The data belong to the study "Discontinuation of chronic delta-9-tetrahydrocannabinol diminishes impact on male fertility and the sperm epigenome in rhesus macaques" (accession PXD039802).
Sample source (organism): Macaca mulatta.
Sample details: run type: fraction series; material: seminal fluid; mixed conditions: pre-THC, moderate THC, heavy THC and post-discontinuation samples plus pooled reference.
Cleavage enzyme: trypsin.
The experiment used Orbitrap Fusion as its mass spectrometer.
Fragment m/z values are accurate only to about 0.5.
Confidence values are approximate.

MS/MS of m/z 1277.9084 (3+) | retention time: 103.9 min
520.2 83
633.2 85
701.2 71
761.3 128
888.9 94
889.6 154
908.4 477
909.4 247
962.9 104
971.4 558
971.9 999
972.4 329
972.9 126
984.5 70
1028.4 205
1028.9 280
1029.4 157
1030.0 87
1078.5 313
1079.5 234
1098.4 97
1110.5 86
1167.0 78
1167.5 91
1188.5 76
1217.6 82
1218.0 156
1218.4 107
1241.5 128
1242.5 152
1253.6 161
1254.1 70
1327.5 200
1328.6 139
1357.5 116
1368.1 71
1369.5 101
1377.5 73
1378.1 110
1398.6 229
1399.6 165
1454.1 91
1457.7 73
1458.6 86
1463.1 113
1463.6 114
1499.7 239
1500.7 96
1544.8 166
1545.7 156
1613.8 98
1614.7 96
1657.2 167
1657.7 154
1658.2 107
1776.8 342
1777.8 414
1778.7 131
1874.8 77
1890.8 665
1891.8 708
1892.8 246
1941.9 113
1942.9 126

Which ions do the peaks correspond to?
971.9: y17²⁺
1891.8: b13 isotope
1890.8: b13
908.4: y7
1777.8: b12 isotope
1776.8: b12
1078.5: y9
1028.9: y18²⁺
909.4: y7 isotope
1499.7: b10
1079.5: y9 isotope
1398.6: b9
1327.5: b8
1657.2: b26²⁺
1544.8: y13
1399.6: b9 isotope
1218.0: y21²⁺
1545.7: y13 isotope
1328.6: b8 isotope
761.3: y6
1241.5: y10
1942.9: y17 isotope
1463.1: b23²⁺
1941.9: y17
1378.1: b21²⁺
962.9: y17-NH3²⁺ or y17-H2O²⁺
1613.8: b11
1098.4: b6
1500.7: b10 isotope
1614.7: b11 isotope
888.9: b12²⁺
1110.5: y19²⁺
633.2: y5
520.2: y4
1167.0: y20²⁺
1188.5: b18²⁺
1457.7: y12
984.5: b5

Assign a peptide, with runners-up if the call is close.
[TMTpro]-WESNYNTQATNYNPGDQSTDYGIFQINSHY
Conf.: secure, 99%

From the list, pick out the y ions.
y4, y5, y6, y7, y9, y10, y12, y13, y17, y18, y19, y20 and y21.

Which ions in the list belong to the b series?
b5, b6, b8, b9, b10, b11, b12, b13, b18, b21, b23 and b26.

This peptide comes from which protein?
Lysozyme C (LYZ, P30201), residues 52 to 81.